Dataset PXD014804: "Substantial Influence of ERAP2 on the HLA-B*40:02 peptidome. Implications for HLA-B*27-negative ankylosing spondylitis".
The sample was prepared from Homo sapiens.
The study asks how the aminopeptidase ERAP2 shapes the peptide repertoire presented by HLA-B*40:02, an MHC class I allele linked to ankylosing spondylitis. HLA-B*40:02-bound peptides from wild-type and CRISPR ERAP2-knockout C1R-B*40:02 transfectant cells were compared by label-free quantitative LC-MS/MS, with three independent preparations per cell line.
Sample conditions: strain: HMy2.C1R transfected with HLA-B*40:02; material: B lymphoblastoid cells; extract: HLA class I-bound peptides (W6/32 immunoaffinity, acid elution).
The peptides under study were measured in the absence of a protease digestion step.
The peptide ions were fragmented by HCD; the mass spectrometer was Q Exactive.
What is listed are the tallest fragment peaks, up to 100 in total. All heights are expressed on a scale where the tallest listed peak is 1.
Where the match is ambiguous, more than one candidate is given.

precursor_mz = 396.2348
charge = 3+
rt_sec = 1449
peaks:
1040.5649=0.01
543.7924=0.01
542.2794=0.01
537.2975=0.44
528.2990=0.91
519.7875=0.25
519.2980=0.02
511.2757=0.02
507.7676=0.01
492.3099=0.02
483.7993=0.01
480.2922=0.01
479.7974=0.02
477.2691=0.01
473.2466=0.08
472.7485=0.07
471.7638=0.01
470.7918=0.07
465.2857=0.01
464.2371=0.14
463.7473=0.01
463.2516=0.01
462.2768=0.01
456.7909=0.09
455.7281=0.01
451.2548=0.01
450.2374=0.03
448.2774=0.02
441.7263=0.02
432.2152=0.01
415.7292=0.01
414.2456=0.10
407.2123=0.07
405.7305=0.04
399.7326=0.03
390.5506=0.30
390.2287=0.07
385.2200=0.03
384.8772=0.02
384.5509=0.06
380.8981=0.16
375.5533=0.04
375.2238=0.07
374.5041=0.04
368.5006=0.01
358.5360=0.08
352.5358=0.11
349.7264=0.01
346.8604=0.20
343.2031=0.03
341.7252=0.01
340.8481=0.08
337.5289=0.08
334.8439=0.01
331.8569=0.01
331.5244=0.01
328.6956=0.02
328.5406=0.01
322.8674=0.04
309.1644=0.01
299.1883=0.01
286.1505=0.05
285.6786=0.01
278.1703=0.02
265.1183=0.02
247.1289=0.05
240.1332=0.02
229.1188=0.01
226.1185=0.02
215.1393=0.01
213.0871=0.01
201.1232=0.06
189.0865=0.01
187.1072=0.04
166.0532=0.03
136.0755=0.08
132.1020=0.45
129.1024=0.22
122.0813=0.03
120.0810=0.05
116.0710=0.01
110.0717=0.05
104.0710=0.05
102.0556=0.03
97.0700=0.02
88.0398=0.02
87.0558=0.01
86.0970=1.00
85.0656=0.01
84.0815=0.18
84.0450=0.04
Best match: KERRKEIDL
Assignment confidence: secure
Modified residues: none; Cleavages seen: 6 of 8; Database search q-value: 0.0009; Source protein: U5 small nuclear ribonucleoprotein 200 kDa helicase (SNRNP200, O75643); Location: 151-159; Protein's organism: Homo sapiens; Observed mass: 1185.683 Da
Assigned peaks: 132.1020 y1 +L, 247.1289 y2 +D, 465.2857 y7^2+, 414.2456 b3 +KER, 285.6786 b4^2+ +R, 349.7264 b5^2+ +K, 470.7918 b7^2+ +EI, 528.2990 b8^2+ +D, 229.1188 y2-18, 240.1332 b2-18, 405.7305 b6-17^2+, 462.2768 b7-17^2+, 519.2980 b8-18^2+, 519.7875 b8-17^2+, 390.2287 prec-18^3+, 286.1505 internal ER, 84.0450 immonium E-18, 84.0815 immonium K-17, 86.0970 immonium L/I, 88.0398 immonium D, 102.0556 immonium E